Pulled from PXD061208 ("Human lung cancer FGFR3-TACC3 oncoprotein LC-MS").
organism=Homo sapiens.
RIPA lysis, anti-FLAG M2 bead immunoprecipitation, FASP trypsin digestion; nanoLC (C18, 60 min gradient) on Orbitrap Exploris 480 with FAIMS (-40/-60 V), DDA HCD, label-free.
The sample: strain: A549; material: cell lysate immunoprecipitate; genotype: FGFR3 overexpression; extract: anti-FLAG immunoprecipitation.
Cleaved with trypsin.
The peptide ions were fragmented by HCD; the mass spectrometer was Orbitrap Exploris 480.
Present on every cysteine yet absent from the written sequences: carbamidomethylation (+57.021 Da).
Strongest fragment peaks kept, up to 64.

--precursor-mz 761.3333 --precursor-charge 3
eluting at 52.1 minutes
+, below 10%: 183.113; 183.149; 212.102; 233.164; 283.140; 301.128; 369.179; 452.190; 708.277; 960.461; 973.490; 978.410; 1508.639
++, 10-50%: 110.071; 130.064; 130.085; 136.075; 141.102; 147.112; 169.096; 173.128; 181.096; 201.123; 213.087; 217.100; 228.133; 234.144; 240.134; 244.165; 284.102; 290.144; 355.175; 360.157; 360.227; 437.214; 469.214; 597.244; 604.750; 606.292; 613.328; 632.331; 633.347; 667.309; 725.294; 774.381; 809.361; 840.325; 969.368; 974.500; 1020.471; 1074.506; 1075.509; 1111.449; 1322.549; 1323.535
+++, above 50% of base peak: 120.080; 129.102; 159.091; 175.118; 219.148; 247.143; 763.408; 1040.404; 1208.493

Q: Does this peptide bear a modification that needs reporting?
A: No, none to report.

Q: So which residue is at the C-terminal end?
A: It is arginine (R).

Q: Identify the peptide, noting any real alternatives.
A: VFLMDPAWNPAAEDQCFDR
Confidence: near certain

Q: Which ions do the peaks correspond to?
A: F immonium 120.080, internal-PA-CO 141.102, W immonium 159.091, internal-PA 169.096, y1 175.118, internal-NP 212.102, internal-DP 213.087, a2 219.148, internal-PAA 240.134, b2 247.143, internal-NPA 283.140, y2 290.144, internal-WN 301.128, internal-PAW 355.175, internal-LMD 360.157, b3 360.227, y3 437.214, internal-PAWN 469.214, y4 597.244, y10 2+ 604.750, b5 606.292, y5-NH3 708.277, y5 725.294, b7 774.381, y6 840.325, b8 960.461, y7 969.368, y8 1040.404, b9 1074.506, b9 isotope 1075.509, y9 1111.449, y10 1208.493, y11 1322.549

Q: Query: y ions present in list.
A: y1, y2, y3, y4, y5, y6, y7, y8, y9, y10 and y11.

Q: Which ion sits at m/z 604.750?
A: m/z 604.750 is assigned as y10 2+, that is, the last 10 residues (PAAEDQCFDR), charge 2+.

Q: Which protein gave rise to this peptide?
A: Helicase-like transcription factor (HLTF, Q14527), residues 927 to 945.

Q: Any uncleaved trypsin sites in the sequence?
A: Zero.